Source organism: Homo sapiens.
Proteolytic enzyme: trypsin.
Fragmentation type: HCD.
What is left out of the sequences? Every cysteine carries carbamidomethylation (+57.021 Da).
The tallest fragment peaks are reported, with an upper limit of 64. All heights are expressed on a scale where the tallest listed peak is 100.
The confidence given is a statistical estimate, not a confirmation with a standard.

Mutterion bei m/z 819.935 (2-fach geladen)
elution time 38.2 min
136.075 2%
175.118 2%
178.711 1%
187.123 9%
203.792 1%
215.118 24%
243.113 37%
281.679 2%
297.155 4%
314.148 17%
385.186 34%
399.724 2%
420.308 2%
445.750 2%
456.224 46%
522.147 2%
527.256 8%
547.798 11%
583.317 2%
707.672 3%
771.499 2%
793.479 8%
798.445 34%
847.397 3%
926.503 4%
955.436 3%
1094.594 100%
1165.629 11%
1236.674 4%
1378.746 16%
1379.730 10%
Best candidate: [Acetyl]-AFAAAAPAQPGQVLER
Confidence: 0.90
Elemental formula: C73H115N21O22; Calculated monoisotopic mass: 1637.8526 Da; Share of listed intensity explained: 81%; Bond coverage: 7 of 15; From protein: Uncharacterized protein C8orf74 (C8orf74, Q6P047); Residues: 200-215; Organism: Homo sapiens; Measured neutral mass: 1637.855 Da; Order not shown by the fragments: A1-F2, P7-A8, P10-E15
Peak identities:
175.118: y1
243.113: b2-H2O
297.155: internal PAQ
314.148: b3-H2O
385.186: b4-H2O
456.224: b5-H2O
527.256: b6-H2O
547.798: y10²⁺
583.317: y11²⁺
798.445: y7
926.503: y8
1094.594: y10
1165.629: y11
1236.674: y12
1378.746: y14